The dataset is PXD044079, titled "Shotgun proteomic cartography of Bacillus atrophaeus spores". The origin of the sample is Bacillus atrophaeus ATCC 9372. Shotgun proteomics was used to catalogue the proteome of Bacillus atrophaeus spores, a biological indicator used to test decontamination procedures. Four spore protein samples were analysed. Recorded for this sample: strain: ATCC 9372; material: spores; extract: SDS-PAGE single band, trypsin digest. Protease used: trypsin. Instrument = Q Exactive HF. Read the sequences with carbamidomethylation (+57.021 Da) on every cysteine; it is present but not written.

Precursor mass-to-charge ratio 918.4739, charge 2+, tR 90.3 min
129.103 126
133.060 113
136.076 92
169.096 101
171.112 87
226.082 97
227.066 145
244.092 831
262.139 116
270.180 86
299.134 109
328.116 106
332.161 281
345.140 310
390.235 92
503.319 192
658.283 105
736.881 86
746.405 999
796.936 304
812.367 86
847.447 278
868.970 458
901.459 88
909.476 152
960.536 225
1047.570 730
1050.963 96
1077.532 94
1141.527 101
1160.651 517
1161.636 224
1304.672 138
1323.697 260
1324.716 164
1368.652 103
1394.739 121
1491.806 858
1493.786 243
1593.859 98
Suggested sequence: DQTPAYLSLSQELKDK, high, 99%
PTMs: none
Formula: C80H130N20O29
Calculated monoisotopic mass: 1834.9313 Da
Precursor mass error: +1.1 ppm
Matched intensity: 72%
Backbone bonds with an ion: 10 of 15
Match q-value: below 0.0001
From protein: FeS assembly protein SufD (BATR1942_14265, A0ABM5M137)
Measured neutral mass: 1834.933 Da
Assignments:
m/z 746.405: y13(2+)
m/z 1491.806: y13
m/z 244.092: b2
m/z 1047.570: y9
m/z 1160.651: y10
m/z 345.140: b3
m/z 796.936: y14(2+)
m/z 332.161: internal PAY
m/z 847.447: y7
m/z 960.536: y8
m/z 503.319: y4
m/z 909.476: precursor-H2O(2+)
m/z 227.066: b2-NH3
m/z 129.103: y1-H2O
m/z 1394.739: y12
m/z 262.139: y2
m/z 328.116: b3-NH3
m/z 658.283: b6-H2O
m/z 169.096: internal PA
m/z 226.082: b2-H2O
m/z 390.235: y3
m/z 136.076: immonium Y